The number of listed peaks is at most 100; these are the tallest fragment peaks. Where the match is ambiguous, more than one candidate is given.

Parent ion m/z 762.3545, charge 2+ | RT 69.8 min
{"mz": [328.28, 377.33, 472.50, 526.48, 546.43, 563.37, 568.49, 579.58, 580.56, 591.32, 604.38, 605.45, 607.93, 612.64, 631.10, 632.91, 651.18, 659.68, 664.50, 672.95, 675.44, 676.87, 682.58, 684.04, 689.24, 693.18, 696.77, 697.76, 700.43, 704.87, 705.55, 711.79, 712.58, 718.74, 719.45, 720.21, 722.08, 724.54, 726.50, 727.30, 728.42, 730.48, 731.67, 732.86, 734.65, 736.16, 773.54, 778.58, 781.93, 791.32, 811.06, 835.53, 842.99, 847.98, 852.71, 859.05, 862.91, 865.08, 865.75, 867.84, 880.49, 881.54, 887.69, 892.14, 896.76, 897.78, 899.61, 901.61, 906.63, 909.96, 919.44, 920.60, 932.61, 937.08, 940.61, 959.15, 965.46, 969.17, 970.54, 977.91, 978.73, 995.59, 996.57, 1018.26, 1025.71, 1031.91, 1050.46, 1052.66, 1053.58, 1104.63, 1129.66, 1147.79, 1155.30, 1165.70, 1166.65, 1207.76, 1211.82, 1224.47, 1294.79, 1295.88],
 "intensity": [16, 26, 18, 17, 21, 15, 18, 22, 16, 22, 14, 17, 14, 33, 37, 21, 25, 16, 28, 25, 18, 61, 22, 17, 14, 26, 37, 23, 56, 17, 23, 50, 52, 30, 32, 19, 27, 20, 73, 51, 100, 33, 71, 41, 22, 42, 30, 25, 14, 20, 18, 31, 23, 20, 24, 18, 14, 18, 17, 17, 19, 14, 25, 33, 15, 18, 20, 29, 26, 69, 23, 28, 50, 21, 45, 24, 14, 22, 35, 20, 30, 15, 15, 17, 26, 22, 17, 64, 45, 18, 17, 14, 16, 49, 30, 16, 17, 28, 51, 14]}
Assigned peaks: 377.33: y(3)+; 472.50: b(4)+; 579.58: y(5)+; 880.49: y(7)+; 995.59: y(8)+; 1052.66: y(9)+; 1053.58: y(9)+ M+1; 1129.66: b(10)-H2O+; 1165.70: y(10)+; 1166.65: y(10)+ M+1; 1294.79: y(11)+; 1295.88: y(11)+ M+1
First choice: TKELGDDWSDVMK
Assignment confidence: 90%
Chemical formula: C65H102N16O24S
Precursor error: -1.9 ppm
Share of listed intensity explained: 13%
Protein: DNA-directed RNA polymerase subunit Rpo1N (rpo1N, A0A558GC89)
Protein's organism: Haloferax volcanii
Neutral mass: 1522.694 Da

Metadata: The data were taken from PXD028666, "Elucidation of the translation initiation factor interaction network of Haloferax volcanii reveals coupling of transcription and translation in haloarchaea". Sample origin: Haloferax volcanii. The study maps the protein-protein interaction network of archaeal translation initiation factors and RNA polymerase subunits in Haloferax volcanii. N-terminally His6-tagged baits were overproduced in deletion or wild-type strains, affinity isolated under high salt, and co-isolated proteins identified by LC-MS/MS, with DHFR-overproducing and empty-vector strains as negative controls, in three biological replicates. Recorded for this sample: material: cytoplasmic extract, nickel affinity eluate; extract: His6-tag co-affinity isolation, tryptic digest. The digest was prepared with trypsin. Spectra from LTQ Orbitrap Velos, fragmentation method CID. Expect fragment mass errors of up to 0.5 m/z.